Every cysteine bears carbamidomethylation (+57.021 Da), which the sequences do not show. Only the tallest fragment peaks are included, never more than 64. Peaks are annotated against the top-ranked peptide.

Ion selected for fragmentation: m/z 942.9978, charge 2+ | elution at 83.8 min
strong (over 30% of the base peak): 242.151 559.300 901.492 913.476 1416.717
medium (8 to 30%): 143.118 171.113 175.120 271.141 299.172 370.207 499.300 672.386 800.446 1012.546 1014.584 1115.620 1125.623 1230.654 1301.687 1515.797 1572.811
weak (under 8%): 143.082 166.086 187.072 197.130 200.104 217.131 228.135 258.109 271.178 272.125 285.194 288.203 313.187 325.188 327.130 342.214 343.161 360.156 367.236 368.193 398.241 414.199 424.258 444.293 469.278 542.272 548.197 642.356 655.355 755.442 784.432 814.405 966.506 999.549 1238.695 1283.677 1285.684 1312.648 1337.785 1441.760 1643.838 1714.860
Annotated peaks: 175.120 (y1 +R), 559.300 (y4 +PTW), 672.386 (y5 +I), 800.446 (y6 +Q), 901.492 (y7 +T), 1014.584 (y8 +L), 1115.620 (y9 +T), 1230.654 (y10 +D), 1301.687 (y11 +A), 1416.717 (y12 +D), 1515.797 (y13 +V), 1572.811 (y14 +G), 1643.838 (y15 +A), 1714.860 (y16 +A), 171.113 (b2 +AV), 242.151 (b3 +A), 313.187 (b4 +A), 370.207 (b5 +G), 469.278 (b6 +V), 542.272 (y4-17), 655.355 (y5-17), 1283.677 (y11-18), 966.506 (b11-18), 143.118 (a2), 285.194 (a4), 342.214 (a5), 143.082 (internal-AA), 200.104 (internal-AAG), 228.135 (internal-AGV), 272.125 (internal-GVD), 299.172 (internal-VAAG), 343.161 (internal-AGVD)
Suggested sequence: AVAAGVDADTLTQIPTWR 99%
Formula: C83H133N23O27 | Error: +3.7 ppm | Explained intensity: 75% | Measured neutral mass: 1883.981 Da | Residues the ladder does not order: A1-V2, P15-W17
Probable co-eluting peptide: DAASVGVTASLEGIDPAGVR (2+, m/z 942.99): 187.072 (b2), 258.109 (b3), 499.300 (y5), 784.432 (y8), 913.476 (y9), 1285.684 (y13), 1441.760 (y15)

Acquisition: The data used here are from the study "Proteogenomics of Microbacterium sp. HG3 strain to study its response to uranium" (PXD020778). Biological source: Microbacterium sp. Sample conditions: strain: HG3. Proteolytic enzyme: trypsin. The data come from Q Exactive HF.